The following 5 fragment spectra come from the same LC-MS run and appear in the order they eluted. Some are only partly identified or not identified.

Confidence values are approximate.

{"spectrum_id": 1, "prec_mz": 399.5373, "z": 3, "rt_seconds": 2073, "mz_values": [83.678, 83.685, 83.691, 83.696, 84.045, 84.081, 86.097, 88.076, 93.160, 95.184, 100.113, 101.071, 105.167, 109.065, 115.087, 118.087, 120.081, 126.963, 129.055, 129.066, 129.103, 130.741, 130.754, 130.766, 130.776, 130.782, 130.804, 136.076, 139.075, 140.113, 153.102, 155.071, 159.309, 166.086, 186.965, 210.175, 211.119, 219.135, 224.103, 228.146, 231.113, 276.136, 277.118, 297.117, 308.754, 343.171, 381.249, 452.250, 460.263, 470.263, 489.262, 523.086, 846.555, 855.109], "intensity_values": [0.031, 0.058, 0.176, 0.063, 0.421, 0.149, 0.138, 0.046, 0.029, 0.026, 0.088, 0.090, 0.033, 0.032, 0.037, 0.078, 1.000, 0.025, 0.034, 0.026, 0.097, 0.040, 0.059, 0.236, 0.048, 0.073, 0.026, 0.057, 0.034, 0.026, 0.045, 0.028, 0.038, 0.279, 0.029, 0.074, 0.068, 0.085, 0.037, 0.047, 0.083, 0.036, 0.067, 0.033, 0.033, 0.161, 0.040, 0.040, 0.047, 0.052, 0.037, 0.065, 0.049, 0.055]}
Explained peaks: no assignments
Best match: no confident match

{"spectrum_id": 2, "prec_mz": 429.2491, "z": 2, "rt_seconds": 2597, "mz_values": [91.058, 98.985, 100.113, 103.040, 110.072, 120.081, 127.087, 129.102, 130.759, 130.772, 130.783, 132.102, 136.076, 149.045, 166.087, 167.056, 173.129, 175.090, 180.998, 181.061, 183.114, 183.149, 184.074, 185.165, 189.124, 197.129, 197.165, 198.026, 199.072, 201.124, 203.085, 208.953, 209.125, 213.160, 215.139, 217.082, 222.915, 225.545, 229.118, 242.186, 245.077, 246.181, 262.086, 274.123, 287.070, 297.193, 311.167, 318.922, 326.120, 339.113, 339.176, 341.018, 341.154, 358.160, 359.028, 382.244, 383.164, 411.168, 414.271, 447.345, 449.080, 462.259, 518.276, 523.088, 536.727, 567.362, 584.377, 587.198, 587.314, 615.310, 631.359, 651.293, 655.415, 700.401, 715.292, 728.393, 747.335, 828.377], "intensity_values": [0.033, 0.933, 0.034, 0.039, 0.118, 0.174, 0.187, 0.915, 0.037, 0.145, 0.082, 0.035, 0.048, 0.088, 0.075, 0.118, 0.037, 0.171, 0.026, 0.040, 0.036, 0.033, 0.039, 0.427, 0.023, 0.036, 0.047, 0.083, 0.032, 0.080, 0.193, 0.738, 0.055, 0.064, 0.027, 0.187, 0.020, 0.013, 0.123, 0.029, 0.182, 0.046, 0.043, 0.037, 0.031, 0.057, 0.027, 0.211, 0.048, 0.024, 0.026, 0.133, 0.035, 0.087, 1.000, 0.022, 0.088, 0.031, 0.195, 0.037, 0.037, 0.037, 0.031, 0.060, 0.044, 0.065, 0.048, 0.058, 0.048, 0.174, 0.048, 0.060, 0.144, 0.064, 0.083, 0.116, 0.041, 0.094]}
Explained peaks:
mz,ion
246.181,y2 +KV
414.271,y4 +PA
584.377,y6 +AV
655.415,y7 +A
203.085,b2 +AM
274.123,b3 +A
175.090,a2
Best match: AMAAVPAKV [45%]; else another sequence or form [55%]

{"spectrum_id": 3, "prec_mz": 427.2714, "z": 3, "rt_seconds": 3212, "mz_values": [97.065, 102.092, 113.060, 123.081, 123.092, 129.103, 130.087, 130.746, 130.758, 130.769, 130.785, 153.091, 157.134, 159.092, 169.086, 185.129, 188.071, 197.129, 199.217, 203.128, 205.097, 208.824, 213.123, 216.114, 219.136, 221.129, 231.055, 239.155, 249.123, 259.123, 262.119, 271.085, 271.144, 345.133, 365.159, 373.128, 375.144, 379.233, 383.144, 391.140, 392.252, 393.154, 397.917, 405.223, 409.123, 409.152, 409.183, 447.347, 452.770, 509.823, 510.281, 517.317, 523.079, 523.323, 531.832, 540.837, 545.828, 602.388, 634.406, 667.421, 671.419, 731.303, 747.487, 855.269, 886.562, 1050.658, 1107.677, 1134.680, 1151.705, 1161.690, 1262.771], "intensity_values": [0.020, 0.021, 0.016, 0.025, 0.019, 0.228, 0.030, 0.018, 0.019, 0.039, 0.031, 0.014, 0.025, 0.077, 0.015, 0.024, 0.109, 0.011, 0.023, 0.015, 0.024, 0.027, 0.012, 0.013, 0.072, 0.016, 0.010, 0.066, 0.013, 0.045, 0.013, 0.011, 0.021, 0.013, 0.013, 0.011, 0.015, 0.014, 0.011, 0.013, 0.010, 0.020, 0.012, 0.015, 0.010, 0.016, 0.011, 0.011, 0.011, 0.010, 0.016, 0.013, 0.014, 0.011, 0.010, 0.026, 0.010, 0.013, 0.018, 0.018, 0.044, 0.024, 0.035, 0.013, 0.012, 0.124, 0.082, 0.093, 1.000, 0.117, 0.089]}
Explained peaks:
mz,ion
634.406,y5
747.487,y6 +I
1050.658,y8 +FR
1151.705,y9 +T
185.129,y2-H2O
886.562,y7-NH3
517.317,y8-NH3²⁺
1134.680,y9-NH3
213.123,b2-NH3
379.233,b6-NH3²⁺
221.129,int(TF-CO)
249.123,int(TF)
405.223,int(TFR)
Best match: KTFRIKRFLA [90%]

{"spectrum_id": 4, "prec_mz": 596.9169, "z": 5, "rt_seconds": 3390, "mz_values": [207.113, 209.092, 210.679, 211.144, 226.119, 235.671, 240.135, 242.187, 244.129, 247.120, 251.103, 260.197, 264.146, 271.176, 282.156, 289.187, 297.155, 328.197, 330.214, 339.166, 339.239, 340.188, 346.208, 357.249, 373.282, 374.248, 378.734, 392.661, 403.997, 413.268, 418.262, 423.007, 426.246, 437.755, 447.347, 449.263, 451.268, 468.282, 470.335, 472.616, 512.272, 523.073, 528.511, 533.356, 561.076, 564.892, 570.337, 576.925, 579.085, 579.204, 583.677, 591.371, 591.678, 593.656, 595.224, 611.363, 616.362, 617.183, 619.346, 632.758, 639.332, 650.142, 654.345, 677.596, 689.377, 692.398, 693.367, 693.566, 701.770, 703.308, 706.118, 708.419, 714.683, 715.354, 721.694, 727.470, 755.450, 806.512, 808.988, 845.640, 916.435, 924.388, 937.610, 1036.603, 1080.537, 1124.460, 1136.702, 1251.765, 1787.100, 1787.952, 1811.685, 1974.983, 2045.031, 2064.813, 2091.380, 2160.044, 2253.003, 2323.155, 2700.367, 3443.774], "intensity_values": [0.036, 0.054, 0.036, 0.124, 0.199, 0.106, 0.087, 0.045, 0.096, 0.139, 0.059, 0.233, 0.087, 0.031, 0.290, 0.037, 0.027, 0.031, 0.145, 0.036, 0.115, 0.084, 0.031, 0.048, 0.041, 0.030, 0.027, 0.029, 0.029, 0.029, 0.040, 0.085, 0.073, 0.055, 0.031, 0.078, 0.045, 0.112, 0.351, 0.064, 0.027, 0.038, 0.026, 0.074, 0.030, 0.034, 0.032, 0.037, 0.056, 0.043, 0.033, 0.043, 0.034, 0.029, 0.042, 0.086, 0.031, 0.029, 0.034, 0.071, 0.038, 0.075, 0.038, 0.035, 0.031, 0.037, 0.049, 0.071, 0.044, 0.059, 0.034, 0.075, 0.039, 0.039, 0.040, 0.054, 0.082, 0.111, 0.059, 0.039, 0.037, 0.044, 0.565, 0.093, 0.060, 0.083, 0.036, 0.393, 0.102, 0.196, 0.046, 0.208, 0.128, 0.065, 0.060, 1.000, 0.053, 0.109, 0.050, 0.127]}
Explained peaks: no assignments
Best match: not identified

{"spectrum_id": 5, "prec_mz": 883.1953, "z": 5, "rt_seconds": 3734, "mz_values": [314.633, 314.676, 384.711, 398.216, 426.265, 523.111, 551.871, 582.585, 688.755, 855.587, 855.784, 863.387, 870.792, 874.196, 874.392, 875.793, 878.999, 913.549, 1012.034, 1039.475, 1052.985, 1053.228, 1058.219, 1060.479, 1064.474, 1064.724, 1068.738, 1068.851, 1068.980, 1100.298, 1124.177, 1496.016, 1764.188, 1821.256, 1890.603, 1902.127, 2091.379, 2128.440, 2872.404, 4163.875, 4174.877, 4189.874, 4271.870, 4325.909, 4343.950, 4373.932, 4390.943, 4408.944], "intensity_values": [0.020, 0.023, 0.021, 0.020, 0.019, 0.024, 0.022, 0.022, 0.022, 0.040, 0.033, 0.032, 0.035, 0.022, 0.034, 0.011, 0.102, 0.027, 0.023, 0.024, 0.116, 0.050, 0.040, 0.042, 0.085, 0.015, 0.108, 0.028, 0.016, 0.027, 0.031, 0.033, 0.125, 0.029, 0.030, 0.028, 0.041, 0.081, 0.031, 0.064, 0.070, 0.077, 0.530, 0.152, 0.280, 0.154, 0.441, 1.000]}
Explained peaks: no assignments
Best match: none found

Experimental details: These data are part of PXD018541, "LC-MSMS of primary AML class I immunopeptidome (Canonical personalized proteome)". Sample origin: Homo sapiens. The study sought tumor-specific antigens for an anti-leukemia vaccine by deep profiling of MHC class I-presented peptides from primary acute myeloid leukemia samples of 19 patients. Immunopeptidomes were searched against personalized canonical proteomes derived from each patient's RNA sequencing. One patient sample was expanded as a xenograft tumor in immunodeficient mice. Conditions of this sample: material: leukemic blasts; clinical group: acute myeloid leukemia; extract: MHC class I peptides. The peptides were measured without protease digestion. The peptides were measured on Q Exactive HF.